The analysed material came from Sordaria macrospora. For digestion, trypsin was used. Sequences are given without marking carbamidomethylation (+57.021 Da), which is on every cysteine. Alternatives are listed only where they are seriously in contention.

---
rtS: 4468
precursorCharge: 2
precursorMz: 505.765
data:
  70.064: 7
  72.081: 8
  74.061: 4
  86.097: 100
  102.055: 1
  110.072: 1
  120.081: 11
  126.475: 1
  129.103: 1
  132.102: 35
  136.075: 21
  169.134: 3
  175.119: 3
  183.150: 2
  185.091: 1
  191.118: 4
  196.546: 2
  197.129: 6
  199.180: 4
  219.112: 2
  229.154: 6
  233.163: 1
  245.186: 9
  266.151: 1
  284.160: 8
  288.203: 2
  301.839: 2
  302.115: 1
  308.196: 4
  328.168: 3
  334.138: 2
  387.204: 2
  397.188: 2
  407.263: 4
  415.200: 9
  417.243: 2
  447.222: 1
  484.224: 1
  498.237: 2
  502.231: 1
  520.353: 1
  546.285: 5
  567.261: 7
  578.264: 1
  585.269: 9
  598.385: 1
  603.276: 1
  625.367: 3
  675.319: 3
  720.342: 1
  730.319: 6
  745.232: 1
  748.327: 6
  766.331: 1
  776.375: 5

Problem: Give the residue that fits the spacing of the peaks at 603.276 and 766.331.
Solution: Peak-to-peak difference 163.055; matches tyrosine (Y), residue mass 163.063.

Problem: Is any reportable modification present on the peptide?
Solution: No, none.

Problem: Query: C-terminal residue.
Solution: Leucine or isoleucine, L/I.

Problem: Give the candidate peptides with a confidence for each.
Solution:
1) SPVMSTYLL (prob. 99%)

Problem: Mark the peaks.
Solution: 70.06 -> imm(P) | 72.08 -> imm(V) | 74.06 -> imm(T) | 86.10 -> imm(L/I) | 132.10 -> y1 | 136.08 -> imm(Y) | 169.13 -> int(PV-CO) | 185.09 -> b2 | 197.13 -> int(PV) | 245.19 -> y2 | 266.15 -> b3-H2O | 284.16 -> b3 | 328.17 -> int(PVM) | 387.20 -> a4 | 397.19 -> b4-H2O | 415.20 -> b4 | 484.22 -> b5-H2O | 502.23 -> b5 | 585.27 -> b6-H2O | 603.28 -> b6 | 748.33 -> b7-H2O | 766.33 -> b7

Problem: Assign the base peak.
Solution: m/z 86.097 is due to imm(L/I), that is, the immonium ion of leucine or isoleucine.

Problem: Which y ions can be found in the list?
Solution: y1 and y2.